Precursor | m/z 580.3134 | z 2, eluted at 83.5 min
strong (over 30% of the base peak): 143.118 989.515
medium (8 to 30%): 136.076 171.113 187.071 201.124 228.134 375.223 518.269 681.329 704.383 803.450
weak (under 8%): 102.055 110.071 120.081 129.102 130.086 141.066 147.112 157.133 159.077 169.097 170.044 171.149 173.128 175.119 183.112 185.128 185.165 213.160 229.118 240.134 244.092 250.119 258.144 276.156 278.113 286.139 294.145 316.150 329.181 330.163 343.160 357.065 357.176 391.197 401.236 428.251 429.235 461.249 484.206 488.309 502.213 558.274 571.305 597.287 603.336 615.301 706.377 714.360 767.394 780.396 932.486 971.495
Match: GIGEVTDIVEK (0.99)
Elemental formula: C50H86N12O19
Calculated mass: 1158.6132 Da
Precursor error: -0.8 ppm
Share of listed intensity explained: 77%
Residues whose order the peaks leave open: G1-I2
Fragment assignments:
- imm E, 102.055
- y1-H2O+, 129.102
- y1-NH3+, 130.086
- a2+, 143.118
- y1+, 147.112
- internal GE-CO, 159.077
- b2+, 171.113
- internal VT-CO, 173.128
- internal VT-H2O, 183.112
- internal IV-CO, 185.165
- internal GE, 187.071
- internal VT, 201.124
- internal IV, 213.160
- b3+, 228.134
- internal EV, 229.118
- y2-H2O+, 258.144
- y2+, 276.156
- internal GEV, 286.139
- internal VTD, 316.150
- a4+, 329.181
- internal EVT, 330.163
- b4+, 357.176
- y3+, 375.223
- internal VTDI, 429.235
- y4+, 488.309
- precursor-H2O++, 571.305
- y5+, 603.336
- y6+, 704.383
- b8-H2O+, 767.394
- y7+, 803.450
- y8+, 932.486
- y9-H2O+, 971.495
- y9+, 989.515
Probably co-isolated: NYILDQTNVYGSAQR/3 at m/z 581.29, with y1+ 175.119, b2+ 278.113, b3+ 391.197, y4+ 461.249, y5+ 518.269, y6+ 681.329, y7+ 780.396

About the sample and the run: Proteolytic enzyme: trypsin. Run on Q Exactive HF, fragmented with HCD.